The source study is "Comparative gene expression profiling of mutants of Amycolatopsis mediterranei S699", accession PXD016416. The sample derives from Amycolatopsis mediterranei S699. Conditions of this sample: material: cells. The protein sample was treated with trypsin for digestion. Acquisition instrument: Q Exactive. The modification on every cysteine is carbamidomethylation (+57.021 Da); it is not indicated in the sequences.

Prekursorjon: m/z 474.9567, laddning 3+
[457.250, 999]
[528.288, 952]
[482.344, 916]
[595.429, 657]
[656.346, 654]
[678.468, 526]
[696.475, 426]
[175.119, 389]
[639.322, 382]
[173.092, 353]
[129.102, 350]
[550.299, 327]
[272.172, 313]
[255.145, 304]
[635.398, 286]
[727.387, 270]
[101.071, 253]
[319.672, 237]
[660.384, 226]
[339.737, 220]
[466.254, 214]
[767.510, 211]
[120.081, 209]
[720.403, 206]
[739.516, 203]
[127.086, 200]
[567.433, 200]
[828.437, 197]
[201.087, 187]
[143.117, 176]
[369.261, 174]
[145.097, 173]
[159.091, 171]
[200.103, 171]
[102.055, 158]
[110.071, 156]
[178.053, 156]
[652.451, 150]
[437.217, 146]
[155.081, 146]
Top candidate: RVLLITAQAGQPR - very high, 99%
Chemical formula: C62H111N21O17
Precursor mass error: +1.1 ppm
Share of listed intensity explained: 74%
Bond coverage: 9 of 12
Protein match: Uncharacterized protein (RAM_45390, A0A9R0P731)
Residues: 141-153
Measured neutral mass: 1421.848 Da
Order not shown by the fragments: R1-L3, G10-Q11
Interpreted peaks:
175.119  y1
272.172  y2
457.250  y4
528.288  y5
656.346  y6
727.387  y7
828.437  y8
369.261  b3
482.344  b4
595.429  b5
696.475  b6
767.510  b7
255.145  y2-NH3
639.322  y6-NH3
120.081  b2-NH3^2
678.468  b6-H2O
339.737  b6-H2O^2
567.433  a5
739.516  a7
145.097  int. TA-CO
155.081  int. TA-H2O
173.092  int. TA
200.103  int. AQ
101.071  immonium Q